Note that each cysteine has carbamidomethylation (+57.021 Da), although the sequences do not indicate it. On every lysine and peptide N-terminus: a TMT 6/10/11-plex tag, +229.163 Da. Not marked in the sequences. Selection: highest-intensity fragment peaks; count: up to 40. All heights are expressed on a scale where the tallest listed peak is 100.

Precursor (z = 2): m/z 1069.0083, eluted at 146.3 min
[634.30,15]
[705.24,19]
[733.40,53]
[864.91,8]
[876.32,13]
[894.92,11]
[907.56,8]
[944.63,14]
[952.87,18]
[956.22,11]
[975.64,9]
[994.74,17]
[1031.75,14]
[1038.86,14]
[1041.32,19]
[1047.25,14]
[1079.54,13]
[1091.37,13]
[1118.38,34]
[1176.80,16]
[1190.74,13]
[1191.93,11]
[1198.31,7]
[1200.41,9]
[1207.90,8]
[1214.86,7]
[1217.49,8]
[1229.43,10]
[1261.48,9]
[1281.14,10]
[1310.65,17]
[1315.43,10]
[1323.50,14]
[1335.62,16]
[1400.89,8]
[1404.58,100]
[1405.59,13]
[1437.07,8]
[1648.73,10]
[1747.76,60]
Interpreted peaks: [(1404.58, "y11"), (1747.76, "y14"), (733.40, "b4"), (634.30, "b3"), (1405.59, "y11 13C"), (876.32, "y6"), (1261.48, "b9")]
Sequence: CPFVPQMGDEVYYFR
How sure: fairly high
Error: +0.4 ppm; Share of listed intensity explained: 38%; Cleavages seen: 4 of 14; Protein's organism: Homo sapiens; Measured neutral mass: 2136.002 Da; Residues the ladder does not order: P2-F3, P5-D9, E10-R15

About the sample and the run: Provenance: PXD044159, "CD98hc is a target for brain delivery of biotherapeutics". Taxonomy: Homo sapiens. Digestion enzyme: trypsin. Spectra from Orbitrap Fusion, fragmentation method CID. Fragments were measured at unit resolution, so match them within 0.5 m/z.